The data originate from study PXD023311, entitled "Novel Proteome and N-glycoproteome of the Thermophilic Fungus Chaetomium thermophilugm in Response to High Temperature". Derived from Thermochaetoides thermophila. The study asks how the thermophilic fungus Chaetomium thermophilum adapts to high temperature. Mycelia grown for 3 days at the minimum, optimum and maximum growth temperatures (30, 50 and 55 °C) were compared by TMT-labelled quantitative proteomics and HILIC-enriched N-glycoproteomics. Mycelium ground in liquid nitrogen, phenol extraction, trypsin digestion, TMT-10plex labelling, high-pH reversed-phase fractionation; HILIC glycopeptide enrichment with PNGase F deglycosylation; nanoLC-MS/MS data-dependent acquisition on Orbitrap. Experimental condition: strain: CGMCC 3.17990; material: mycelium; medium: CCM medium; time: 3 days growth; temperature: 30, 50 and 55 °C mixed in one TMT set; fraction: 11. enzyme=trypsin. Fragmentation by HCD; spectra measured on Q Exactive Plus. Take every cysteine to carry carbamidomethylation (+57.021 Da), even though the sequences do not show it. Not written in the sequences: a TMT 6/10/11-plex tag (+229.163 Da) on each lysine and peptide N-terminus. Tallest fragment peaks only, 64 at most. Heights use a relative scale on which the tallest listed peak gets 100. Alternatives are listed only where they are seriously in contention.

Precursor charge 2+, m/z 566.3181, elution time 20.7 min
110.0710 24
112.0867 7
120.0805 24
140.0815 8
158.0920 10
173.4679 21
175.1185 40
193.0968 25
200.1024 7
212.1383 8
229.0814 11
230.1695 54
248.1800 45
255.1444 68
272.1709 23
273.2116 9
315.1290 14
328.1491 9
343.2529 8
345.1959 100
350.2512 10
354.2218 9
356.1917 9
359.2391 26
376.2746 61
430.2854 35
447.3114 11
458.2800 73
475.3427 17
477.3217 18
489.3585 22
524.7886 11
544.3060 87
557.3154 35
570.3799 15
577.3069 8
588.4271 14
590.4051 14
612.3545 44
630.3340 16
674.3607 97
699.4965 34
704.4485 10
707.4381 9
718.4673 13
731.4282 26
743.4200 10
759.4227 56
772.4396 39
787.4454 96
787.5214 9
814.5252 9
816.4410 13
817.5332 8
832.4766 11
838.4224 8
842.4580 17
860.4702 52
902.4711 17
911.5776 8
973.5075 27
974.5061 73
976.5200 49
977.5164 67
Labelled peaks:
ion	m/z
y1	175.12
y2	272.17
y5	577.31
y6	674.36
y7	787.45
b1	345.20
b2	458.28
b4	612.35
b5	759.42
b6	860.47
y1-NH3	158.09
y2-NH3	255.14
y3-NH3	356.19
b6-H2O	842.46
a2	430.29
a5	731.43
a6	832.48
prec-H2O²⁺	557.32
Imm-R-NH3	112.09
Imm-F	120.08
tag ion	230.17
Rank 1: DIPGFTPR - 0.99
Precursor mass error: -6.2 ppm | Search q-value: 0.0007 | Species: Chaetomium thermophilum | Stretches of unproven order: none